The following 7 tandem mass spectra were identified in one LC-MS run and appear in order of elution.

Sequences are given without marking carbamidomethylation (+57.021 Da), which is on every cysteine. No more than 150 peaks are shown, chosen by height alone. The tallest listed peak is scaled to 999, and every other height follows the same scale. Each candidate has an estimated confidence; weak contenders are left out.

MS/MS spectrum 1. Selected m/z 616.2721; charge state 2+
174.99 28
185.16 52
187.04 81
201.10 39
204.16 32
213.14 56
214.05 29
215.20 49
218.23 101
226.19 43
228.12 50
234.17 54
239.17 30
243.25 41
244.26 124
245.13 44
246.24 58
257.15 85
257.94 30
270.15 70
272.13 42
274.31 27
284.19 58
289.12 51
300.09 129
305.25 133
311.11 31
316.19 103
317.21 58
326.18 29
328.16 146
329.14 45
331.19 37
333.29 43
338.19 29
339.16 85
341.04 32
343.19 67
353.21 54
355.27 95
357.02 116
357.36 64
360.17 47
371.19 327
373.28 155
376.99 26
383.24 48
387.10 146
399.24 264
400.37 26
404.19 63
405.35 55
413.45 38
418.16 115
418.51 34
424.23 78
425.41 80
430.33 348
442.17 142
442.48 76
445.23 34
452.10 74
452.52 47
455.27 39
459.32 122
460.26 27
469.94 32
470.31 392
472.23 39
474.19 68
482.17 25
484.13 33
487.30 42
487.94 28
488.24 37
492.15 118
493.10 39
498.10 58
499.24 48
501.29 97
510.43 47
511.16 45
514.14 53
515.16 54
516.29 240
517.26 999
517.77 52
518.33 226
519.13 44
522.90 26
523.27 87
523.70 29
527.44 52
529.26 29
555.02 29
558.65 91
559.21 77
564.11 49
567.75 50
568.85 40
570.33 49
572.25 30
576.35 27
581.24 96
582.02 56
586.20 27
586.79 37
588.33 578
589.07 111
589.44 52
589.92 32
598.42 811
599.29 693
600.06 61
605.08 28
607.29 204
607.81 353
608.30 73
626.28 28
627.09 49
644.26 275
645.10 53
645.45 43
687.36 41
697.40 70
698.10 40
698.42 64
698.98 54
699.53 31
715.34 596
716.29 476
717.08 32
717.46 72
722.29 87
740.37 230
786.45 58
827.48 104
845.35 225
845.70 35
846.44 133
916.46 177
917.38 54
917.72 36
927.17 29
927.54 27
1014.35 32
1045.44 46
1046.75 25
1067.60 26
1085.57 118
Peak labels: y2 = 218.23, y3 = 305.25, y5 = 517.26, y6 = 588.33, y8 = 845.35, y9 = 916.46, y10^2 = 523.27, b2 = 187.04, b3 = 316.19, b4 = 387.10, b5 = 516.29, b6 = 644.26, b7 = 715.34, b10 = 1014.35, b11 = 1085.57, y2-17 = 201.10, y6-18 = 570.33, b6-18 = 626.28, prec-18^2 = 607.29, b6 iso1 = 645.10, y9 iso1 = 917.38
What it could be: {"ADEAEQAPDSAK": "high"}

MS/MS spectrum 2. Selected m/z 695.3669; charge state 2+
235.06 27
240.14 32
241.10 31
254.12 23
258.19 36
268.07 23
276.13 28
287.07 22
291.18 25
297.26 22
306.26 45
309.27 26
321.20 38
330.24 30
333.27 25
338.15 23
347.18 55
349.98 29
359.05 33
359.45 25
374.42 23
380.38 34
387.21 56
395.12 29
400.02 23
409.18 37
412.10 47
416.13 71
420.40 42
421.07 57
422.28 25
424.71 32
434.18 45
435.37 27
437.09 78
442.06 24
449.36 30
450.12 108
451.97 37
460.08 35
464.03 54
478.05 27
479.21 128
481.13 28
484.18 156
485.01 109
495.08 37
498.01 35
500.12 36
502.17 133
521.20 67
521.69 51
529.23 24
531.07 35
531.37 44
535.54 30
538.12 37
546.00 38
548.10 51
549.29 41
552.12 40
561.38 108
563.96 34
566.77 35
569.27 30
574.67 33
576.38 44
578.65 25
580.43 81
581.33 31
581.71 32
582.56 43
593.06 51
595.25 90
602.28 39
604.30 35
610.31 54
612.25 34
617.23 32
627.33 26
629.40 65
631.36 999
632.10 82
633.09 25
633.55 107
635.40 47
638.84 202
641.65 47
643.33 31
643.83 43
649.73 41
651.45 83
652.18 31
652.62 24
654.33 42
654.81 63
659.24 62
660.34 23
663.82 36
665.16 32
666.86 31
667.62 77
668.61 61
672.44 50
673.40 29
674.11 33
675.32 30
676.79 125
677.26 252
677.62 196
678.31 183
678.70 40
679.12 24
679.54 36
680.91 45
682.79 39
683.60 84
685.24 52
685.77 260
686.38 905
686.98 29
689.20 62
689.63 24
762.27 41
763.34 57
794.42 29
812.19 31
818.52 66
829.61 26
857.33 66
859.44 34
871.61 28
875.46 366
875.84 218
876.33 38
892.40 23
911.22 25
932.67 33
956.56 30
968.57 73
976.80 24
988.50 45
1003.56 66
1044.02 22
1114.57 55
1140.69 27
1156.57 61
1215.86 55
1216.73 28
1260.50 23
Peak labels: y2 = 276.13, y3 = 347.18, y5 = 561.38, y7 = 818.52, y8 = 875.46, y9 = 1003.56, y9^2 = 502.17, y11^2 = 595.25, y12^2 = 638.84, b4 = 387.21, b3-18 = 240.14, prec-18^2 = 686.38
What it could be: {"LSGEKGEQTLATR": "high"}

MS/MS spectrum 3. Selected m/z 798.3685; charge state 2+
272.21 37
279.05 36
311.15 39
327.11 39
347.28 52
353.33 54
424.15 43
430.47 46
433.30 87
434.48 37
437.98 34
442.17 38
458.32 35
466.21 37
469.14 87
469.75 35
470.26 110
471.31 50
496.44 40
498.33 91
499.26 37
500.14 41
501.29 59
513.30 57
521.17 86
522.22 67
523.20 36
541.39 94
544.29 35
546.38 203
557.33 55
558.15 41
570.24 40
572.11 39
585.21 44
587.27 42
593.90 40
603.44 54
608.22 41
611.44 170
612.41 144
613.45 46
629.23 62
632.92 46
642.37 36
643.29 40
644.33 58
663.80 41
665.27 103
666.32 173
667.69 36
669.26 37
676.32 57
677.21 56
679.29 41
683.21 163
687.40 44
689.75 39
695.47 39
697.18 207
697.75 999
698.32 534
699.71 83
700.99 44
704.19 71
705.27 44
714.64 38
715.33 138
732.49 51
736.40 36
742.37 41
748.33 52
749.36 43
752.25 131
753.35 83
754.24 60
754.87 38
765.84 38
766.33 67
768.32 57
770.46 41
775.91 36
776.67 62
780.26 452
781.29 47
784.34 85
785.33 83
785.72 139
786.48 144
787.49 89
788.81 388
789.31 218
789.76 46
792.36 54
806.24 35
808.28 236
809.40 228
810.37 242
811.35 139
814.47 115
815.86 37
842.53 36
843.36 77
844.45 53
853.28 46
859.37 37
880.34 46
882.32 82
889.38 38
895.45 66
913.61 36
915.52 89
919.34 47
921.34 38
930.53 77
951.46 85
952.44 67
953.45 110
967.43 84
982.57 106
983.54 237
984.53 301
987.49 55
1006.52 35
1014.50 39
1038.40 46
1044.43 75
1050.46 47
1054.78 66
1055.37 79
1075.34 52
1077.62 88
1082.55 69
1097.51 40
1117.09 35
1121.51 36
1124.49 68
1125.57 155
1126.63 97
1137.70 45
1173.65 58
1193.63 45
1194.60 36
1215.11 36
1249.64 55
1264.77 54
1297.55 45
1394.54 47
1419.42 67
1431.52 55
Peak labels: y3 = 347.28, y5 = 546.38, y6 = 683.21, y7 = 814.47, y8 = 915.52, y10 = 1173.65, b9 = 1050.46, b10 = 1121.51, b11 = 1249.64, y6-17 = 666.32, b8-18 = 895.45, prec-18^2 = 789.31
What it could be: {"STFSEETMHAQSIK": "fairly high"}

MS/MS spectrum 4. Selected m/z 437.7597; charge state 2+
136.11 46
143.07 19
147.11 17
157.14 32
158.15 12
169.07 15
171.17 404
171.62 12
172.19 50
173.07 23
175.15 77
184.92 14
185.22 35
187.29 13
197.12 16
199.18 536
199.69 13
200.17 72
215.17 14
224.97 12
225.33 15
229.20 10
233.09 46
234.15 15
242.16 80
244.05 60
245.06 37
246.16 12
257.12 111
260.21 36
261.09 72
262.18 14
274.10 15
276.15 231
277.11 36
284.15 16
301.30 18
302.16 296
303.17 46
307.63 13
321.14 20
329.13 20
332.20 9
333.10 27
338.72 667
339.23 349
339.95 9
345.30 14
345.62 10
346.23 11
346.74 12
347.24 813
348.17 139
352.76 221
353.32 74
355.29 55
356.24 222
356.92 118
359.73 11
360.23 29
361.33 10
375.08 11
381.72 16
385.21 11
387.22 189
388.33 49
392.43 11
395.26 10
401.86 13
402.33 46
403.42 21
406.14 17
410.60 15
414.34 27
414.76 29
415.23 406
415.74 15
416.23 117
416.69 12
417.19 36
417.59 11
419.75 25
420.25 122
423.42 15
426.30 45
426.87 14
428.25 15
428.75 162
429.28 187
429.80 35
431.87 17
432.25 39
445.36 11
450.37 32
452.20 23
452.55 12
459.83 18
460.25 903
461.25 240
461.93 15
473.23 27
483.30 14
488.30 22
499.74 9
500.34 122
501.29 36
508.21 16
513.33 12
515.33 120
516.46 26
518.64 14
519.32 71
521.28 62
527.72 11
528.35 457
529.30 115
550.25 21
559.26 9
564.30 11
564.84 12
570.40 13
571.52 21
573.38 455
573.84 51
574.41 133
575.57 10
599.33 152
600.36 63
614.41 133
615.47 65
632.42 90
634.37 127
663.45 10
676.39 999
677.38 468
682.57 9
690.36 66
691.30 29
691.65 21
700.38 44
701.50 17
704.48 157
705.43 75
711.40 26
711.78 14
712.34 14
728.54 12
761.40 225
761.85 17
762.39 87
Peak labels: y1 = 175.15, y2 = 276.15, y3 = 347.24, y4 = 460.25, y5 = 573.38, y6 = 704.48, y6^2 = 352.76, y7 = 761.40, b2 = 171.17, b3 = 302.16, b4 = 415.23, b5 = 528.35, b6 = 599.33, b7 = 700.38, y1-18 = 157.14, a4 = 387.22, a5 = 500.34, prec-18^2 = 428.75, y4 iso1 = 461.25, b5 iso1 = 529.30, b6 iso1 = 600.36, b7 iso1 = 701.50, y6 iso1 = 705.43
What it could be: {"LGMLLATR": "high"}

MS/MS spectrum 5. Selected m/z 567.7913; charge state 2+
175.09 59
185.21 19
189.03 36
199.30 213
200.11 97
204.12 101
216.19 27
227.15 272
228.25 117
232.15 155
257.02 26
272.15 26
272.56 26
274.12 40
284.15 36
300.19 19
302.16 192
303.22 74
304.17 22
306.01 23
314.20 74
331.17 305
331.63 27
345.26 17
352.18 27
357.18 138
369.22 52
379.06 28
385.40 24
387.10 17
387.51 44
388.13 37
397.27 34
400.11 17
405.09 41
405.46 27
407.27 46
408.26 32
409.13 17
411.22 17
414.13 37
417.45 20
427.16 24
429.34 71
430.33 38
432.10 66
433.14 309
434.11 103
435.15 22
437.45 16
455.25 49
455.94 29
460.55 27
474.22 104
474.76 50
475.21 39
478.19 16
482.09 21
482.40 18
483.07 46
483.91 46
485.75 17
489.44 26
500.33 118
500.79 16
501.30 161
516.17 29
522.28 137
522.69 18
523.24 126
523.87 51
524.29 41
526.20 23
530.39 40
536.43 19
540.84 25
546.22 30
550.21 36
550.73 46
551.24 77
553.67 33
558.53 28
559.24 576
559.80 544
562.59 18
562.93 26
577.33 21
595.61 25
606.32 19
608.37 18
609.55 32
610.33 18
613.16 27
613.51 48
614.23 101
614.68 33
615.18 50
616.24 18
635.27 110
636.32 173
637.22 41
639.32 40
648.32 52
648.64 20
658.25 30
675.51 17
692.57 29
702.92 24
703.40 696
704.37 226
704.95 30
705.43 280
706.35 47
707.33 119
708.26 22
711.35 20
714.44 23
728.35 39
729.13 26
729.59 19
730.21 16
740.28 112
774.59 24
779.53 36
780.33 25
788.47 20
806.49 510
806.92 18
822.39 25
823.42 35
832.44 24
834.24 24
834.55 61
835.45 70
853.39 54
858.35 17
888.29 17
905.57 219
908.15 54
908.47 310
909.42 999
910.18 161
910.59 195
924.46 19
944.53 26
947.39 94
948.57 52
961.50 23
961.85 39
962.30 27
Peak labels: y1 = 175.09, y3 = 407.27, y4 = 522.28, y5 = 635.27, y8 = 908.47, b2 = 227.15, b3 = 314.20, b4 = 429.34, b5 = 500.33, b6 = 613.51, b7 = 728.35, a2 = 199.30, prec-18^2 = 559.24
What it could be: {"LLSDAIDTMR": "fairly high"}

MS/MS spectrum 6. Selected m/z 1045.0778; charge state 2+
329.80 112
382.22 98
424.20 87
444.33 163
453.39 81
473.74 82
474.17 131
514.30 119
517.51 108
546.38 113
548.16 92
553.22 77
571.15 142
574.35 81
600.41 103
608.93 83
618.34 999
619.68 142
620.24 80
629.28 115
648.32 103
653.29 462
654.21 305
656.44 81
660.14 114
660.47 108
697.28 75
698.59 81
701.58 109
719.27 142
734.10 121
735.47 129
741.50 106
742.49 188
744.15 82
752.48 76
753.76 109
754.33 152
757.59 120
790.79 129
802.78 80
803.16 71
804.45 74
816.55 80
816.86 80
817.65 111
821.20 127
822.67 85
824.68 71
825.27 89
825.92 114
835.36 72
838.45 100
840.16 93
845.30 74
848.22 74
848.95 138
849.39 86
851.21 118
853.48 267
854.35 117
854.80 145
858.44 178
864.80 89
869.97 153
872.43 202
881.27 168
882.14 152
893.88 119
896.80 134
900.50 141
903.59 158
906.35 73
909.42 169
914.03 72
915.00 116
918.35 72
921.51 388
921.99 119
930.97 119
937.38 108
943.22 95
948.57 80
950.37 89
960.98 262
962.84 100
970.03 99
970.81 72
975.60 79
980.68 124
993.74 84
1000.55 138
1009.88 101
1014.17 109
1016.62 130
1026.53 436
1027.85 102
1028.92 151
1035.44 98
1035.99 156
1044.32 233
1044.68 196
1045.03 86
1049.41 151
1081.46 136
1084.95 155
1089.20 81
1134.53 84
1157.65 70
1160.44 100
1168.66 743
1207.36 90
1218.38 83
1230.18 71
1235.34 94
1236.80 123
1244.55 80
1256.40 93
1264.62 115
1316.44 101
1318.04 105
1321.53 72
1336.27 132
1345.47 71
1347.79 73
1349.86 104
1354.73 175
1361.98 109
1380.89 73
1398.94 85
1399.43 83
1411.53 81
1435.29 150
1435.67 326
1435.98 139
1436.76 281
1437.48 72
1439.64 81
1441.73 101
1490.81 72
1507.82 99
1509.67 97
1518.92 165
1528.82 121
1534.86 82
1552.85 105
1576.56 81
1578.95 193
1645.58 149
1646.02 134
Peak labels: y4 = 444.33, y11 = 1168.66, y13 = 1354.73, y14 = 1441.73, y15 = 1578.95, b5 = 648.32, b6 = 735.47, b8 = 921.51, b11 = 1264.62, b7-18 = 804.45, b8-18 = 903.59, b9-18 = 1000.55, prec-18^2 = 1035.99
What it could be: {"IFLHHSSVPFVNPVAPVTK": "high"}

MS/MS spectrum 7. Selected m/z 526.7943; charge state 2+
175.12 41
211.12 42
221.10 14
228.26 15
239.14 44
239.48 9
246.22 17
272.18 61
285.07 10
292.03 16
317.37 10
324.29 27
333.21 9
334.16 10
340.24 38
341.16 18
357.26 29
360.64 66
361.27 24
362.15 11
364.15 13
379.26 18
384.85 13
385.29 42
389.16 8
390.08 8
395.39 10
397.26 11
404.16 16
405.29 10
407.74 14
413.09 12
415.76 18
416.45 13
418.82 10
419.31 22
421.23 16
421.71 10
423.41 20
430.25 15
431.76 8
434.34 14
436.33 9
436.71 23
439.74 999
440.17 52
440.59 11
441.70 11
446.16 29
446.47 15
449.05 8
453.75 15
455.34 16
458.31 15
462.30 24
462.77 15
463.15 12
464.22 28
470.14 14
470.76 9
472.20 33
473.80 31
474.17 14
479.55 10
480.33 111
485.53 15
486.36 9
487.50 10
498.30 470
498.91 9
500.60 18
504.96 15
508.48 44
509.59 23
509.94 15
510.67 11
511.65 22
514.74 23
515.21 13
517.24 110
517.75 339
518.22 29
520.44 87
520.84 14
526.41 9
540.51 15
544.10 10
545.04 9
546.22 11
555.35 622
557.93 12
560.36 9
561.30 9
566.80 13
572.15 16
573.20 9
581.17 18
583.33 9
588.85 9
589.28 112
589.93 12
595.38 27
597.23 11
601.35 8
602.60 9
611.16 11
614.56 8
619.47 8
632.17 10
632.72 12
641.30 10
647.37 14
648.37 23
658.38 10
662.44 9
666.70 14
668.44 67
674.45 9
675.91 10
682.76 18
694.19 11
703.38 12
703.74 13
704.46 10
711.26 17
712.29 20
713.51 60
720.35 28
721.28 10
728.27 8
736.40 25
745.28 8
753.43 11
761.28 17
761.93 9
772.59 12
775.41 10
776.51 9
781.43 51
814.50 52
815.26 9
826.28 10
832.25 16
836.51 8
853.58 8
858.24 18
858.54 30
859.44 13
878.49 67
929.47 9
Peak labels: y4 = 555.35, y5 = 668.44, y7^2 = 439.74, b4 = 385.29, b5 = 498.30, b6 = 595.38, b5-18 = 480.33, a4 = 357.26, prec-18^2 = 517.75
What it could be: {"SSPLLPWPR": "high"}

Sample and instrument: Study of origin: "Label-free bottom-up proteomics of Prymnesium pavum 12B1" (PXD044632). The sample was obtained from Prymnesium parvum. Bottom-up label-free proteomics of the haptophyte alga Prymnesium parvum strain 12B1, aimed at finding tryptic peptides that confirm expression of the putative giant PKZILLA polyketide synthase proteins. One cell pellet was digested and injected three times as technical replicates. Sample details: strain: 12B1; material: lyophilized cell pellet; extract: tryptic peptides (urea/SDS lysate). Protein digestion was performed with trypsin. Instrument: Orbitrap Fusion; fragmentation: CID. The fragment scans are low resolution (about ±0.5 m/z).